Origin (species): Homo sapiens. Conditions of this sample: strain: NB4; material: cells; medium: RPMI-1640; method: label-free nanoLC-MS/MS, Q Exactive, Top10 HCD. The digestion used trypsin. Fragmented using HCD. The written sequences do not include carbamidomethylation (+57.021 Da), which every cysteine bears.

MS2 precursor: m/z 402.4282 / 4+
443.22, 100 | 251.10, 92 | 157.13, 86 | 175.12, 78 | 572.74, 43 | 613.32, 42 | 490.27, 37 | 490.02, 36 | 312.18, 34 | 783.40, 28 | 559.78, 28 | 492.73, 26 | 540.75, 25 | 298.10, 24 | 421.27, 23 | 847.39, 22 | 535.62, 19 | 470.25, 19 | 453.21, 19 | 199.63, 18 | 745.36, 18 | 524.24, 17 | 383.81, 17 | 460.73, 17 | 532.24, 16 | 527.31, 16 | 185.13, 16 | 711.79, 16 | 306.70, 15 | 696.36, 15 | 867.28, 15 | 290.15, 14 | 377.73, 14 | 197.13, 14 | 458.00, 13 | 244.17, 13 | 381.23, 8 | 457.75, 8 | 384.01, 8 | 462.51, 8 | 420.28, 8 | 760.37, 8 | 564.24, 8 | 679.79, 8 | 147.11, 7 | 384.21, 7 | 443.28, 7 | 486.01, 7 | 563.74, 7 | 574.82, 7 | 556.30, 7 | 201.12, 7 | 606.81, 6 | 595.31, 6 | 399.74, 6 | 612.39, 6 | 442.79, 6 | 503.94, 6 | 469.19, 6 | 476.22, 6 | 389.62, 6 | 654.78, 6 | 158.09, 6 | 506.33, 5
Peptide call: ALDYCHSM[Oxidation]GIMHR
Confidence: almost certain
Modified residues: oxidation on M8 | Calculated mass: 1605.6850 Da | Matched intensity: 49% | Bonds covered: 10 of 12 | Order taken from the database: A1-L2, D3-Y4
Fragment ions: y3+ = 443.22, a2+ = 157.13, y1+ = 175.12, y9++ = 572.74, y5+ = 613.32, y2+ = 312.18, y7-CH4SO+ = 783.40, y8++ = 492.73, y9-CH4SO++ = 540.75, int CH = 298.10, y7+ = 847.39, y8-CH4SO++ = 460.73, b2+ = 185.13, y11++ = 711.79, y6-CH4SO+ = 696.36, y6+ = 760.37, y11-CH4SO++ = 679.79, y9-H2O++ = 563.74, y4+ = 556.30, y1-NH3+ = 158.09